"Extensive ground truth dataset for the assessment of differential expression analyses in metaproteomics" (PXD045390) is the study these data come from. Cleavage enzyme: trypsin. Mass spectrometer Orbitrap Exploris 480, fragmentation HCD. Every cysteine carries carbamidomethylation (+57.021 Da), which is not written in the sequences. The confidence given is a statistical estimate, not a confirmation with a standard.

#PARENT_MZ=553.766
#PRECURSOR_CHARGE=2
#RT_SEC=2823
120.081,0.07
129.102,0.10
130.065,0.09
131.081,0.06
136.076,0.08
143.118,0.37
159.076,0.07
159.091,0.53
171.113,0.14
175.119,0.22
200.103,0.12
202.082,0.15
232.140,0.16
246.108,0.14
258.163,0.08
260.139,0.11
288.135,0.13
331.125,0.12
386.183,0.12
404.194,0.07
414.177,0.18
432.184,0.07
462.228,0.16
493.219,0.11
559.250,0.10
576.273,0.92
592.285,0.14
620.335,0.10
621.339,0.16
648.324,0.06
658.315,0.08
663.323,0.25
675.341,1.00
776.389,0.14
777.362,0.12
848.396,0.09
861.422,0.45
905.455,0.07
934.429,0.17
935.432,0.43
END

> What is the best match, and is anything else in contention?
1) SGTWVNTEGR (confidence 0.99)

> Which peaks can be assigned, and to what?
675.341: y6 | 576.273: y5 | 159.091: imm. W | 861.422: y7 | 175.119: y1 | 414.177: b4-H2O | 462.228: y4 | 232.140: y2 | 246.108: b3 | 288.135: int(TW) | 260.139: int(TW-CO) | 559.250: y5-NH3 | 658.315: y6-NH3 | 432.184: b4 | 404.194: a4 | 159.076: int(GT) | 131.081: int(GT-CO)

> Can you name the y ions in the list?
y1, y2, y4, y5, y6 and y7.

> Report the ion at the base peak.
The peak at m/z 675.341 belongs to y6, i.e. the last 6 residues (VNTEGR), charge 1+.

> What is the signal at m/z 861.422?
The peak at m/z 861.422 is assigned to y7, which represents the last 7 residues (WVNTEGR), charge 1+.